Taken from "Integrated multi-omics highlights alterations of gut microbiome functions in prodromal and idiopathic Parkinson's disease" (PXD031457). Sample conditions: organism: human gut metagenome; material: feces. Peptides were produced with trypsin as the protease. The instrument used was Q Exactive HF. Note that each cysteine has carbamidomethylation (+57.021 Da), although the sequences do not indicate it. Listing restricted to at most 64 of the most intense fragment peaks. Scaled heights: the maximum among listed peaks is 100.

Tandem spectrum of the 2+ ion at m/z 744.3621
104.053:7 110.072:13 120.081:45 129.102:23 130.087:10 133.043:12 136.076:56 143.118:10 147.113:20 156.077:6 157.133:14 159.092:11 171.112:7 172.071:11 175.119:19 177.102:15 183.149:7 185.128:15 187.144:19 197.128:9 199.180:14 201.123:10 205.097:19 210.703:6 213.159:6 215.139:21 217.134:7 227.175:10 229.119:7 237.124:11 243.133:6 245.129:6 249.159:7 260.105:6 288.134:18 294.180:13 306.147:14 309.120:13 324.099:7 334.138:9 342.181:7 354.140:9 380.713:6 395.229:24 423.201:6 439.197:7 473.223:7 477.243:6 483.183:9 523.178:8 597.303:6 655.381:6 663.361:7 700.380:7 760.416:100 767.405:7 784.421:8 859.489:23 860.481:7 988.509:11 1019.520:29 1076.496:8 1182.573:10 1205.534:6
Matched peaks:
175.119 → y1
663.361 → y5
760.416 → y6
380.713 → y6++
859.489 → y7
1019.520 → y8
1182.573 → y9
205.097 → b2
306.147 → b3
288.134 → b3-H2O
177.102 → a2
197.128 → int. VP
217.134 → int. PF-CO
245.129 → int. PF
260.105 → int. CV
294.180 → int. VPP
324.099 → int. YC
342.181 → int. PPF
473.223 → int. PPFM
104.053 → M immonium
120.081 → F immonium
133.043 → C(cam) immonium
136.076 → Y immonium
Leading candidate: GFTYCVPPFMIR [secure, 99%]
PTMs: only the fixed ones
Error: -0.3 ppm
Share of listed intensity explained: 51%
Bond coverage: 7 of 11
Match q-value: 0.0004